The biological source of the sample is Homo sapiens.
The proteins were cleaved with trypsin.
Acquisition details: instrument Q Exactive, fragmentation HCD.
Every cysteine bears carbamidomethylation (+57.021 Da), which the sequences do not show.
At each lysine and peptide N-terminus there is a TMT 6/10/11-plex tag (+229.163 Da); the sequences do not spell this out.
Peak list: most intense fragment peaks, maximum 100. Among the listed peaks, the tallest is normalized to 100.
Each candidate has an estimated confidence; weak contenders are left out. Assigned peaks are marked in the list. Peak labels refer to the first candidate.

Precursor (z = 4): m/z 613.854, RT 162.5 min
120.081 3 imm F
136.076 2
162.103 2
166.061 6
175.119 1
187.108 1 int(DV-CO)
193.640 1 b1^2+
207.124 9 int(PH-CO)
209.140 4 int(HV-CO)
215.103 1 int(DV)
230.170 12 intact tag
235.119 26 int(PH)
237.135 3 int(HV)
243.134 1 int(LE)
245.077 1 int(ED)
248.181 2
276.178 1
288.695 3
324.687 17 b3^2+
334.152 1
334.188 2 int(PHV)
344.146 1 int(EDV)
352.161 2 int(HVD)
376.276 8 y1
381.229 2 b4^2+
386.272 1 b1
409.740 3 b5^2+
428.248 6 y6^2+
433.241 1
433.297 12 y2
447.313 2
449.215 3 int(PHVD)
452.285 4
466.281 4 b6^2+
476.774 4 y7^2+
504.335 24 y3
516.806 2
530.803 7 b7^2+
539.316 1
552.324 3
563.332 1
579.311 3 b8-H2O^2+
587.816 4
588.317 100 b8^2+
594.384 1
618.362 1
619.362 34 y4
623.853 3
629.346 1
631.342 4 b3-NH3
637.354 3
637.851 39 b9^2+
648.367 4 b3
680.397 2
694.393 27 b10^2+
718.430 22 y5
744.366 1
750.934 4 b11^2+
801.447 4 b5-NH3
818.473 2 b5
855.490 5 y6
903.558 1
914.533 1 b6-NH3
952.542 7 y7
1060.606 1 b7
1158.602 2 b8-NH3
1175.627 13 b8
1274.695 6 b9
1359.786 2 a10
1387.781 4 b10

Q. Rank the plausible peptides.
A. RFDLGLEDVLIPHVDAGK [99%]

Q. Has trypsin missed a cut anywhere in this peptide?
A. Cleavage did not occur after R1; the total is 1.

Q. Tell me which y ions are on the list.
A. y1, y2, y3, y4, y5, y6 and y7.